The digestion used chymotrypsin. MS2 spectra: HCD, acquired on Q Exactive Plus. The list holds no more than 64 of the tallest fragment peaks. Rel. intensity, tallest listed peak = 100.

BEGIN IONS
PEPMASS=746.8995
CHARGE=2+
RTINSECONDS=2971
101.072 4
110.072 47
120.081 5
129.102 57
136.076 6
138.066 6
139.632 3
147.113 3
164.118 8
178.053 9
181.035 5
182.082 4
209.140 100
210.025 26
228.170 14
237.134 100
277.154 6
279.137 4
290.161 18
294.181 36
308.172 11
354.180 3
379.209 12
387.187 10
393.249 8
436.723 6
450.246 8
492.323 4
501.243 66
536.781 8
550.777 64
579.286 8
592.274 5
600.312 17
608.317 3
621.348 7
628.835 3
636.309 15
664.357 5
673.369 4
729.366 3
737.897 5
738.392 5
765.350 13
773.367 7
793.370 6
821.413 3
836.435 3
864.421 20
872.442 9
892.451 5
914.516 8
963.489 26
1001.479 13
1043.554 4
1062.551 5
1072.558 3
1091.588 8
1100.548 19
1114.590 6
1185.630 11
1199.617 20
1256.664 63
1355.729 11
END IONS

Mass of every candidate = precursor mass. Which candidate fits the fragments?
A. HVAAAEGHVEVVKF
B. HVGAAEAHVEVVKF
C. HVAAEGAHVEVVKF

A fits best. In terms of matched b and y ions, the counts are 27 for A, 19 for B and 23 for C.

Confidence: very strong, 99%
Interpreted peaks: [(209.140, "a2"), (237.134, "b2"), (501.243, "b10(2+)"), (550.777, "b11(2+)"), (1256.664, "y12"), (110.072, "H immonium"), (294.181, "y2"), (1199.617, "b12"), (1100.548, "b11"), (290.161, "b3-H2O"), (600.312, "b12(2+)"), (636.309, "b7"), (228.170, "int. VK"), (1001.479, "b10"), (379.209, "b4"), (1185.630, "y11"), (308.172, "b3"), (1355.729, "y13"), (387.187, "b8(2+)"), (872.442, "b9"), (579.286, "b6"), (450.246, "b5"), (914.516, "y8"), (393.249, "y3"), (773.367, "b8"), (436.723, "b9(2+)"), (1114.590, "y10"), (277.154, "y2-NH3"), (664.357, "b13(2+)"), (120.081, "F immonium"), (738.392, "precursor-NH3(2+)"), (737.897, "precursor-H2O(2+)"), (492.323, "y4"), (1043.554, "y9"), (608.317, "a7"), (1072.558, "a11"), (628.835, "y12(2+)")]